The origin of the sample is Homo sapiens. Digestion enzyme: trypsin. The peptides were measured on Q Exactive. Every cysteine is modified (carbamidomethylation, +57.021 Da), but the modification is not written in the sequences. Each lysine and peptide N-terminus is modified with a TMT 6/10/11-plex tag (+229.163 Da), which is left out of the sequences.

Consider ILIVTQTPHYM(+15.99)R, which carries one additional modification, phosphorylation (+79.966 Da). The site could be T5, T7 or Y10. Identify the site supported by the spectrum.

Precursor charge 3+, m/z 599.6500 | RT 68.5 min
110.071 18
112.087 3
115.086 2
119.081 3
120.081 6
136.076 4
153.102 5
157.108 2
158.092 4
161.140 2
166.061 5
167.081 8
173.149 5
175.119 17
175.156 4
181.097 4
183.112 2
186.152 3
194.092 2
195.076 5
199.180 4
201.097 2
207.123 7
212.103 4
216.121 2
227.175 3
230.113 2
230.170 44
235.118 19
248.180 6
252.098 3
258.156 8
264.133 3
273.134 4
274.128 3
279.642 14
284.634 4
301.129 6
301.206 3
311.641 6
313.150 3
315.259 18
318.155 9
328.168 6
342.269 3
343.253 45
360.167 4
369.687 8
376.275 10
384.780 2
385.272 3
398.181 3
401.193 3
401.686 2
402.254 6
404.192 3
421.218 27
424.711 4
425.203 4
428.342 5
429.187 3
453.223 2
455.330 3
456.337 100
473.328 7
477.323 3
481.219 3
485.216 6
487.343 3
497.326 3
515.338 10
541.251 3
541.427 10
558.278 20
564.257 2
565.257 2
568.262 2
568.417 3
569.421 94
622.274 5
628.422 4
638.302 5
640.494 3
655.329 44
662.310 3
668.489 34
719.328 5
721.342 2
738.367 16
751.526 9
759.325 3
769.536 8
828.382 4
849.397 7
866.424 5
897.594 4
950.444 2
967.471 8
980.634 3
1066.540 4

With the modification at T7, the peptide reads ILIVTQT(+79.97)PHYM(+15.99)R. The ions b5 at 769.536 and b6 at 897.594 fit T7 and not T5. Placement on T7 fits y4²⁺ at 311.641, y3 at 485.216 and y4 at 622.274; placement on Y10 does not.

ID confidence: 99%
Explained peaks: b2 at 456.337, b3 at 569.421, b1 at 343.253, y5-CH4SO at 655.329, whole tag at 230.170, b4 at 668.489, y3-CH4SO at 421.218, y4-CH4SO at 558.278, int(PH) at 235.118, immonium H at 110.071, a1 at 315.259, y1 at 175.119, y4-CH4SO²⁺ at 279.642, a3 at 541.427, b5-H2O at 751.526, y2-CH4SO at 258.156, b5 at 769.536, int(PH-CO) at 207.123, y5-CH4SO²⁺ at 328.168, y3 at 485.216, y4²⁺ at 311.641, int(HY) at 301.129, a2 at 428.342, y5 at 719.328, y4 at 622.274, int(TQ-H2O) at 212.103, immonium Y at 136.076, int(LI-CO) at 199.180, y5²⁺ at 360.167, int(HY-CO) at 273.134, b6 at 897.594, y1-NH3 at 158.092, b7-H3PO4 at 980.634, immonium R-NH3 at 112.087, int(LI) at 227.175, a4 at 640.494, int(PHY) at 398.181, int(TQ) at 230.113, y6-H3PO4²⁺ at 401.686, y1-H2O at 157.108